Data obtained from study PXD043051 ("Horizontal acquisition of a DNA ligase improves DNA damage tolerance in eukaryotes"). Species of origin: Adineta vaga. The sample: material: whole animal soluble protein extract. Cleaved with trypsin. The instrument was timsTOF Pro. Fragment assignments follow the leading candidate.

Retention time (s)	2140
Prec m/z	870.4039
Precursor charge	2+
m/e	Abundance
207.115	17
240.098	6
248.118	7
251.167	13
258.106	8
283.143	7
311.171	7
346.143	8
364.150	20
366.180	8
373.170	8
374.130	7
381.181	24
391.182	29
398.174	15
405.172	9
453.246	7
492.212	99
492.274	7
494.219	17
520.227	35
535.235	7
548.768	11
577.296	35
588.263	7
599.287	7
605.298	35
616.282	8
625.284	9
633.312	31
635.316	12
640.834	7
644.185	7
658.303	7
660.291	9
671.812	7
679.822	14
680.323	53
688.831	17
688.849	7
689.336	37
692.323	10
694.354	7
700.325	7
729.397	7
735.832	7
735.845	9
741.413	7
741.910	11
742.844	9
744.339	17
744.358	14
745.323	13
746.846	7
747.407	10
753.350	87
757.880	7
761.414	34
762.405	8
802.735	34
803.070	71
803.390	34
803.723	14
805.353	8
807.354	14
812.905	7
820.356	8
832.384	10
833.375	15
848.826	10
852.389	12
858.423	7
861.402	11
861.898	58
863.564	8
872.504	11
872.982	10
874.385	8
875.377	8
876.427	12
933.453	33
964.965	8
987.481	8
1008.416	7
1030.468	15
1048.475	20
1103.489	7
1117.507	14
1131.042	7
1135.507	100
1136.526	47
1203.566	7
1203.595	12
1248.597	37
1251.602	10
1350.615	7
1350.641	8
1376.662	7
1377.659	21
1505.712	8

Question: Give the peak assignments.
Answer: 391.182 y3 | 520.227 y4 | 633.312 y5 | 761.414 y6 | 876.427 y7 | 933.453 y8 | 1048.475 y9 | 1135.507 y10 | 1248.597 y11 | 1376.662 y12 | 688.831 y12²⁺ | 1505.712 y13 | 753.350 y13²⁺ | 364.150 b3 | 492.212 b4 | 605.298 b5 | 692.323 b6 | 807.354 b7 | 373.170 y3-H2O | 616.282 y5-NH3 | 858.423 y7-H2O | 1030.468 y9-H2O | 1117.507 y10-H2O | 679.822 y12-H2O²⁺ | 680.323 y12-NH3²⁺ | 744.339 y13-H2O²⁺ | 346.143 b3-H2O | 588.263 b5-NH3 | 1203.566 b11-NH3 | 207.115 a2 | 577.296 a5 | 861.402 p-H2O²⁺ | 861.898 p-NH3²⁺

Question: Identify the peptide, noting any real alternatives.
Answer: SFEQISDGDKLEEDK
ID confidence: 0.99
Close rivals: none close

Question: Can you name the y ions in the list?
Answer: y3, y4, y5, y6, y7, y8, y9, y10, y11, y12 and y13.